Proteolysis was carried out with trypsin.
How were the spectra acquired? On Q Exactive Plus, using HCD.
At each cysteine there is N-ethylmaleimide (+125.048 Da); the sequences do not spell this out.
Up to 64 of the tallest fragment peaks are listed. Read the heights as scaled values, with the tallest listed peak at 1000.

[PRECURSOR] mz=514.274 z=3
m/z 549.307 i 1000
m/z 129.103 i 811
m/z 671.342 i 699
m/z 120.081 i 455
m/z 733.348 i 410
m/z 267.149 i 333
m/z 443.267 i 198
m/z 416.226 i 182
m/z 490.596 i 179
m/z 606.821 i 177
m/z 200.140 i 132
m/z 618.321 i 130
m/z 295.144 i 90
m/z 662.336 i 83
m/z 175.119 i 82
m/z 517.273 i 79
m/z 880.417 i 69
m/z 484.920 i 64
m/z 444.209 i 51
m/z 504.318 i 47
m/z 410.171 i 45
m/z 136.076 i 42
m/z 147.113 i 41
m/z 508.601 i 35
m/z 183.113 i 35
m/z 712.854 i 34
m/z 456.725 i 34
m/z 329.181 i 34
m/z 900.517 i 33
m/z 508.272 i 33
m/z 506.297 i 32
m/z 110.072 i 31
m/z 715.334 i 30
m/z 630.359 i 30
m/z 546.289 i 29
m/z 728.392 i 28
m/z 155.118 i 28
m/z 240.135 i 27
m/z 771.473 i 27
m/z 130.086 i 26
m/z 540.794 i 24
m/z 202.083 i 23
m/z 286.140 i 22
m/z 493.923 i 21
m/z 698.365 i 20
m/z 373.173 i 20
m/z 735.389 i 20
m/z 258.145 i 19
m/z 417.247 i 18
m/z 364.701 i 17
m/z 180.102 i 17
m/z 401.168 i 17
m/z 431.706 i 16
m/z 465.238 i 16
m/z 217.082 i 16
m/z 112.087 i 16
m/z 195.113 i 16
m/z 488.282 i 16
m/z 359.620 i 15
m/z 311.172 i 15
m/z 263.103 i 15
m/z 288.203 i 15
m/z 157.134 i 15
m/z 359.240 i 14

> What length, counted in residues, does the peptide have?
Number of residues: 13.

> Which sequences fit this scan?
  AKEDPDQLREALR (prob. 99%)

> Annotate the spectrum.
112.087 imm. R-NH3
175.119 y1
183.113 b2-NH3
200.140 b2
240.135 int(KE-H2O)
258.145 int(KE)
288.203 y2
311.172 b3-H2O
329.181 b3
359.240 y3
373.173 int(KED)
443.267 y7(2+)
444.209 b4
488.282 y4
490.596 y12(3+)
508.272 prec-H2O(3+)
508.601 prec-NH3(3+)
540.794 y9-NH3(2+)
549.307 y9(2+)
606.821 y10(2+)
662.336 y11-H2O(2+)
671.342 y11(2+)
735.389 y12(2+)